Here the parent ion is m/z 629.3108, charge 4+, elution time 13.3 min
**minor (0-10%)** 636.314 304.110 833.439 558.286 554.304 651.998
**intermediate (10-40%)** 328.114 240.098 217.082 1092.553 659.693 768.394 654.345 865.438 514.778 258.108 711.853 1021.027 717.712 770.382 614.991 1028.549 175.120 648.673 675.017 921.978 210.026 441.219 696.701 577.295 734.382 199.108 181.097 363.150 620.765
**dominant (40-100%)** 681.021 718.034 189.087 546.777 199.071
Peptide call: DTEQPTLGHLDSKPSSK(cam)SNM(ox)IR
How sure: likely
Not ruled out: none
Peaks accounted for: 681.021 is y18^3, 189.087 is a2, 546.777 is b10^2, 199.071 is b2-18, 328.114 is b3-18, 240.098 is int. EQ-18, 217.082 is b2, 1092.553 is b10, 768.394 is y13^2, 654.345 is y11^2, 865.438 is y15^2, 258.108 is int. EQ, 711.853 is b13^2, 1021.027 is y18^2, 614.991 is y16^3, 1028.549 is y9-64, 175.120 is y1, 648.673 is y17^3, 921.978 is y16^2, 577.295 is y15^3, 199.108 is int. PT, 181.097 is int. PT-18, 636.314 is y5, 833.439 is y15-64^2, 558.286 is y14^3

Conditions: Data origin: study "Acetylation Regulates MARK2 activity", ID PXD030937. Sample source (organism): Homo sapiens. Sample conditions: strain: 293A; material: immunopurified MARK2 gel band from transfected cells; genotype: MARK2-K82R (kinase inactive) overexpression. Proteolysis: trypsin. The mass spectrometer used was Q Exactive HF, with HCD as the fragmentation method.